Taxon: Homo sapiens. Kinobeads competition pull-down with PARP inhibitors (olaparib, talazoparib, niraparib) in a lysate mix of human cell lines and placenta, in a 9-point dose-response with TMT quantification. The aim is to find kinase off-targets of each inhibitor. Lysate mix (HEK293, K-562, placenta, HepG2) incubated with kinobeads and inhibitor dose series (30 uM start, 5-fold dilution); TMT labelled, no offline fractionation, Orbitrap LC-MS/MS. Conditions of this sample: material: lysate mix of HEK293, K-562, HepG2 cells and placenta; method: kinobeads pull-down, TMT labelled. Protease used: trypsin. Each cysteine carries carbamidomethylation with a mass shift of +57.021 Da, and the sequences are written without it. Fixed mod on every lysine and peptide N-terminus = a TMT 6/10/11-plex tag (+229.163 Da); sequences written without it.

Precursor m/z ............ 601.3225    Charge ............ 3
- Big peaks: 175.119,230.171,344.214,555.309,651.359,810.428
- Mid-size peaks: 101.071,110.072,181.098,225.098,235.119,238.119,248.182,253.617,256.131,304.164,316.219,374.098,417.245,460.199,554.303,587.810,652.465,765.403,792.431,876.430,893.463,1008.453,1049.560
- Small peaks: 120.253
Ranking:
1) NPNPTGVQNPHIER (prob. 0.99)
Mods: only the fixed ones; Elemental formula: C74[13C]4H125N24[15N]O24; Monoisotopic mass: 1800.9434 Da; Precursor error: +1.3 ppm; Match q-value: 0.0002; Protein match: Dual specificity mitogen-activated protein kinase kinase 4 (MAP2K4, P45985); Species: Homo sapiens; Observed mass: 1800.946 Da; Peptide ends: one end was not made by the enzyme; Stretches of unproven order: P2-N3, P4-T5
Annotation:
y1	175.119
y2	304.164
y3	417.245
y4	554.303
y5	651.359
y6	765.403
y7	893.463
y9	1049.560
b1	344.214
b3	555.309
b6	810.428
y7-NH3	876.430
b6-H2O	792.431
a1	316.219
int PH	235.119
int PTG-H2O	238.119
int PTG	256.131
Q immonium	101.071
H immonium	110.072
tag ion	230.171